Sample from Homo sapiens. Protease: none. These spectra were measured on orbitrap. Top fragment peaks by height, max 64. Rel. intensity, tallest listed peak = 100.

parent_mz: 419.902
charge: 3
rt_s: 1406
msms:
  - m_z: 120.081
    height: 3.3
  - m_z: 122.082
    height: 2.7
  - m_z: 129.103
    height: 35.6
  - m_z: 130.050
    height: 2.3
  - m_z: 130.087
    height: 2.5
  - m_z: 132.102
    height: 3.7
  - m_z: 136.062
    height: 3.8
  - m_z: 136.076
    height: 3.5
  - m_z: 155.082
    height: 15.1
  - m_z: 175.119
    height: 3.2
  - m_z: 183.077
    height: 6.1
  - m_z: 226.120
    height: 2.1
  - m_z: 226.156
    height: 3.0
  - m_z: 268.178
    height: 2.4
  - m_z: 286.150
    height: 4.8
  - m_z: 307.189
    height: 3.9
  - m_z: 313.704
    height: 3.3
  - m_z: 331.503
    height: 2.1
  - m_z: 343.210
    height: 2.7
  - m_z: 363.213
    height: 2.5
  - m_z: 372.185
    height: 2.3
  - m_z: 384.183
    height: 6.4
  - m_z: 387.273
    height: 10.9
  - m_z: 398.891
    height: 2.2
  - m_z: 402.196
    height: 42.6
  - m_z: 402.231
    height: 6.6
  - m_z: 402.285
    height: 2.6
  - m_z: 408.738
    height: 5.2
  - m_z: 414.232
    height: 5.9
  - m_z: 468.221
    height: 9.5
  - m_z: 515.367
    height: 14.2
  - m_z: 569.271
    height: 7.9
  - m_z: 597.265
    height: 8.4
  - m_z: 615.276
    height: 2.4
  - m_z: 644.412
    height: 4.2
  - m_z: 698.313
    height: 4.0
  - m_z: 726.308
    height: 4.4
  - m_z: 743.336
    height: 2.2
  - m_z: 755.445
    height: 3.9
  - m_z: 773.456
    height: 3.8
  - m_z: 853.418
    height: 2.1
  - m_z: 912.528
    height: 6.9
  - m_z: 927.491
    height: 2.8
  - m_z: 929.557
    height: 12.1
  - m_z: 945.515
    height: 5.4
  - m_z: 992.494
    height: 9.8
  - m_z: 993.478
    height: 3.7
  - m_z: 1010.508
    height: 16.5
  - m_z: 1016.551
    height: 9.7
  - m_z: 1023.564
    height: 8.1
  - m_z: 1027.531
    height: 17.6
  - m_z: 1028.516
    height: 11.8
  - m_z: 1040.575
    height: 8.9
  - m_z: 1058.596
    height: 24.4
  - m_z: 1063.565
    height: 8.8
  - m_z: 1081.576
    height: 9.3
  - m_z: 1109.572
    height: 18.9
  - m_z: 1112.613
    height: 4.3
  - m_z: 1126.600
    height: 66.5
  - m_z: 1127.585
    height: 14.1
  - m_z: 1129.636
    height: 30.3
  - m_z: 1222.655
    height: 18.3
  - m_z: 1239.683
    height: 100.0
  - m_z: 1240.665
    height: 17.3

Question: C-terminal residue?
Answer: Leucine or isoleucine [L/I].

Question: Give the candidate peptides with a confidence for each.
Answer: QAEREEKRVL
Estimated confidence: very high, 99%
Next best: none in contention

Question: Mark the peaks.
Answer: [(132.10, "y1"), (183.08, "b2-NH3"), (286.15, "int(ER)"), (313.70, "y5-H2O++"), (387.27, "y3"), (414.23, "prec-NH3+++"), (468.22, "b4-NH3"), (515.37, "y4"), (597.27, "b5-NH3"), (644.41, "y5"), (726.31, "b6-NH3"), (743.34, "b6"), (755.45, "y6-H2O"), (773.46, "y6"), (853.42, "b7-H2O"), (912.53, "y7-NH3"), (929.56, "y7"), (1010.51, "b8-NH3"), (1027.53, "b8"), (1058.60, "y8"), (1109.57, "b9-NH3"), (1112.61, "y9-NH3"), (1126.60, "b9"), (1129.64, "y9")]

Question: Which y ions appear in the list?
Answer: y1, y3, y4, y5, y6, y7, y8 and y9.

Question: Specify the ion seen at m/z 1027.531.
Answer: You are looking at b8 at m/z 1027.531, which corresponds to the first 8 residues (QAEREEKR), charge 1+.